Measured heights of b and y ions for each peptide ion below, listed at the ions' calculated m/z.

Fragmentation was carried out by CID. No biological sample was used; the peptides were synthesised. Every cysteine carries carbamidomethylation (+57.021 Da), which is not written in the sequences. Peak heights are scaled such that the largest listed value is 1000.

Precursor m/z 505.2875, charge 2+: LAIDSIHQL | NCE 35
{185.128, 320}(b2) {260.160, 30}(y2)
{298.213, 130}(b3) {299.171, 20}(y5++)
{397.219, 240}(y3) {413.239, 680}(b4)
{439.740, 150}(b8++) {448.745, 50}(y8++)
{510.303, 80}(y4) {597.336, 310}(y5)
{613.356, 70}(b6) {712.362, 760}(y6)
{750.414, 60}(b7) {825.446, 1000}(y7)
{878.473, 40}(b8) {896.484, 120}(y8)

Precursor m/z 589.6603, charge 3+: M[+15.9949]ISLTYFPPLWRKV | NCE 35
{261.127, 50}(b2) {348.159, 20}(b3)
{399.753, 10}(y6++) {448.279, 190}(y7++)
{521.813, 40}(y8++) {562.291, 30}(b5)
{603.345, 50}(y9++) {653.869, 80}(y10++)
{710.411, 140}(y11++) {725.354, 10}(b6)
{753.927, 1000}(y12++) {798.498, 50}(y6)
{810.469, 50}(y13++) {872.422, 20}(b7)
{895.551, 60}(y7)

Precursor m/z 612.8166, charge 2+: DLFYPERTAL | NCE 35
{229.118, 90}(b2) {343.695, 50}(y6++)
{376.187, 420}(b3) {425.227, 50}(y7++)
{460.288, 20}(y4) {498.761, 200}(y8++)
{511.751, 120}(b8++) {539.250, 430}(b4)
{547.269, 260}(b9++) {555.303, 30}(y9++)
{589.330, 20}(y5) {686.383, 1000}(y6)
{849.446, 360}(y7) {921.446, 20}(b7)
{996.515, 90}(y8) {1022.494, 30}(b8)
{1093.531, 60}(b9)

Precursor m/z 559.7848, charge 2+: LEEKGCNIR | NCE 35
{175.119, 30}(y1) {243.134, 160}(b2)
{288.203, 20}(y2) {372.177, 90}(b3)
{374.200, 130}(y6++) {402.246, 50}(y3)
{438.721, 750}(y7++) {472.729, 10}(b8++)
{500.271, 40}(b4) {503.243, 140}(y8++)
{619.298, 1000}(y5) {717.324, 20}(b6)
{747.393, 260}(y6) {831.367, 10}(b7)
{876.436, 300}(y7) {944.451, 40}(b8)

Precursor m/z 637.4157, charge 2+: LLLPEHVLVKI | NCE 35
{227.175, 300}(b2) {260.197, 240}(y2)
{340.259, 110}(b3) {359.265, 50}(y3)
{467.790, 450}(y8++) {472.349, 60}(y4)
{507.821, 10}(b9++) {524.332, 640}(y9++)
{566.355, 20}(b5) {571.418, 350}(y5)
{580.874, 200}(y10++) {703.414, 30}(b6)
{708.477, 50}(y6) {802.482, 80}(b7)
{837.519, 30}(y7) {915.566, 100}(b8)
{934.572, 1000}(y8) {1014.635, 560}(b9)
{1047.656, 150}(y9)